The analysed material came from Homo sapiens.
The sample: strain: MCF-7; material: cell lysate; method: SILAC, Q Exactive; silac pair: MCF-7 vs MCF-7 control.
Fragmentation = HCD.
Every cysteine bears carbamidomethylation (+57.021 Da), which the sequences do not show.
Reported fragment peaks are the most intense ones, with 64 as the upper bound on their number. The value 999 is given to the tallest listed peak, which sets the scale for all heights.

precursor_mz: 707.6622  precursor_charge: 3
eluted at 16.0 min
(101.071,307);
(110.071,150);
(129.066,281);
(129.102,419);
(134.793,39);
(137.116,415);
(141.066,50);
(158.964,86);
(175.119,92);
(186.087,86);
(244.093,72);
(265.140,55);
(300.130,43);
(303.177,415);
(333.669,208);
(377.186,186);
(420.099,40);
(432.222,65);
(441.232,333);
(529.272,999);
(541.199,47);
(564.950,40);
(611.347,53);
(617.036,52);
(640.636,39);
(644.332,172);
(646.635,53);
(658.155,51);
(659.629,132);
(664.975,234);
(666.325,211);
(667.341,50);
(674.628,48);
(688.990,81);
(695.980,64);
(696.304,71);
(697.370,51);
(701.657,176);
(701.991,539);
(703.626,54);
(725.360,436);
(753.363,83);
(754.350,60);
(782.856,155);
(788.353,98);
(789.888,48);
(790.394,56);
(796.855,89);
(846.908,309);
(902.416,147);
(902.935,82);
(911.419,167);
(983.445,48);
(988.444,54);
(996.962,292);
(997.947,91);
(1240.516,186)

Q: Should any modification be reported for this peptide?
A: No modifications to list.

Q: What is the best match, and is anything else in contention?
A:
  GAGNENEPREADKSHPEQR (99%)

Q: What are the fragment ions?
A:
mz,ion
175.119,y1
303.177,y2
432.222,y3
529.272,y4
265.140,y4++
666.325,y5
333.669,y5++
753.363,y6
377.186,y6++
441.232,y7++
725.360,y12++
789.888,y13++
846.908,y14++
911.419,y15++
996.962,y17++
664.975,y17+++
129.066,b2
186.087,b3
300.130,b4
1240.516,b12
796.855,b15++
902.416,y15-H2O++
988.444,y17-NH3++
101.071,a2
701.657,prec-H2O+++
701.991,prec-NH3+++
244.093,int NE
110.071,imm. H
790.394,y13++ 13C